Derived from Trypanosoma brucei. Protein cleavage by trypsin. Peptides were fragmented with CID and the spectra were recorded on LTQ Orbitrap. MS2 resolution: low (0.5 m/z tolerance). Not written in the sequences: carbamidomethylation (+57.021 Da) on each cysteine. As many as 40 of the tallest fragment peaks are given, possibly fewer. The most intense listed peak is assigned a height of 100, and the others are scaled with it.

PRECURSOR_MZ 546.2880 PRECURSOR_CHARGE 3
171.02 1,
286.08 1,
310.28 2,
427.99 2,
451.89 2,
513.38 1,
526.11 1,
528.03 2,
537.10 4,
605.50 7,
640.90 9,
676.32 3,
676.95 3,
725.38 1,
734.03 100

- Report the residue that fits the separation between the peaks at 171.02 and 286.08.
  For a gap of 115.06, the match is aspartate (D), with residue mass 115.03.

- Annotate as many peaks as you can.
  y10++ 605.50, y11++ 640.90, y12++ 676.32, y13++ 734.03, b2 171.02, b3 286.08

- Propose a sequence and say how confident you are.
  AVDAALLEEAKSEYK
Confidence in the match: 99%

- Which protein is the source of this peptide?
  Mitochondrial processing peptide beta subunit, putative (Tb09.160.3110, Q38F91), residues 381 to 395.

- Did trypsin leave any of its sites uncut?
  Missed after K11; count 1.